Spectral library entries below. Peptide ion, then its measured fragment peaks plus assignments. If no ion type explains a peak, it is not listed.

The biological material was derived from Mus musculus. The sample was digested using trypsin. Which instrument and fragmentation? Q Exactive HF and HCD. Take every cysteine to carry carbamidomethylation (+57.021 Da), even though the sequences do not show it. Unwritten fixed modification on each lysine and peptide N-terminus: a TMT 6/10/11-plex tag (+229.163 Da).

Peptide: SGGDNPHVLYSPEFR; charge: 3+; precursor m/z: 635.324
	120.0811	80 [imm(F)]
	136.0758	86 [imm(Y)]
	158.0925	117 [y1-17]
	175.1191	202 [y1]
	185.0923	42 [internal SP]
	199.1077	45 [internal PE-28]
	207.1242	197 [internal PH-28]
	213.1599	36 [internal VL]
	227.1027	133 [internal PE]
	230.1705	179 [tag ion]
	235.1191	140 [internal PH]
	305.1609	102 [y2-17]
	314.1346	51 [internal SPE]
	317.2021	44 [b1]
	322.1873	255 [y2]
	374.1708	45 [internal PEF]
	374.2237	47 [b2]
	431.2450	75 [b3]
	447.7166	52 [b7^2+]
	531.2559	119 [y4-17]
	546.2725	555 [b4]
	632.3204	104 [a5]
	643.2850	39 [b5-17]
	660.3154	1000 [b5]
	757.3687	46 [b6]
	798.3784	97 [y6]
	911.4629	172 [y7]
	1010.5305	103 [y8]
	1011.5337	115 [y8 isotope]
Certainty: 99%

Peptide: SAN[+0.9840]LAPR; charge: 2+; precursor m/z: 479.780
	158.0924	175 [y1-17]
	175.1190	333 [y1]
	230.1703	367 [tag ion]
	255.1451	590 [y2-17]
	272.1716	169 [y2]
	289.2071	43 [a1]
	300.1551	28 [internal AN[+0.9840]L]
	317.2014	78 [b1]
	326.1820	81 [y3-17]
	343.2084	64 [y3]
	360.2444	30 [a2]
	388.2387	91 [b2]
	456.2927	625 [y4]
	503.2661	1000 [b3]
	588.3555	56 [a4]
	616.3504	368 [b4]
	659.3920	45 [a5]
	687.3878	123 [b5]
Certainty: 99%

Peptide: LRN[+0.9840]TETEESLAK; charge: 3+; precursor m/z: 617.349
	173.1287	141 [internal SL-28]
	201.1236	65 [internal SL]
	230.1704	746 [tag ion]
	231.0976	111 [internal TE]
	250.1814	73 [b2^2+]
	307.6949	189 [b3^2+]
	343.2540	78 [b1]
	376.2754	685 [y1]
	422.7402	84 [b5^2+]
	447.3128	1000 [y2]
	537.7860	182 [b7^2+]
	560.3976	251 [y3]
	597.3563	198 [b3-17]
	602.3063	146 [b8^2+]
	614.3836	82 [b3]
	636.8187	97 [b9-18^2+]
	645.8224	102 [b9^2+]
	647.4296	378 [y4]
	698.4036	126 [b4-17]
	776.4721	132 [y5]
	827.4471	187 [b5-17]
	928.4924	86 [b6-17]
	1046.5698	103 [a7]
	1074.5634	116 [b7]
	1175.6090	84 [a8]
	1203.6034	62 [b8]
	1272.6248	70 [b9-18]
Certainty: 99%